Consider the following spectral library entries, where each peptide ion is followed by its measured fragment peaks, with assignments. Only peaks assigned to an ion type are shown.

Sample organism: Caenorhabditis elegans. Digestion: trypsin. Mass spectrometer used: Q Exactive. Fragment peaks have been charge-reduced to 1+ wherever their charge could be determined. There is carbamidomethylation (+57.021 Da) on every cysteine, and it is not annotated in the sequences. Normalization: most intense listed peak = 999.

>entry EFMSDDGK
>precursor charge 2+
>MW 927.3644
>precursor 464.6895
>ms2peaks
    147.113; I=419 = y1
    186.123; I=103 = y2-H2O
    204.134; I=499 = y2
    219.079; I=66 = int. MS
    249.123; I=343 = a2
    259.108; I=66 = b2-H2O
    277.118; I=83 = b2
    319.161; I=305 = y3
    326.632; I=29 = y6 2+
    434.188; I=187 = y4
    503.208; I=95 = y5-H2O
    521.219; I=999 = y5
    634.249; I=64 = y6-H2O
    652.259; I=551 = y6
//
Estimated probability: 99%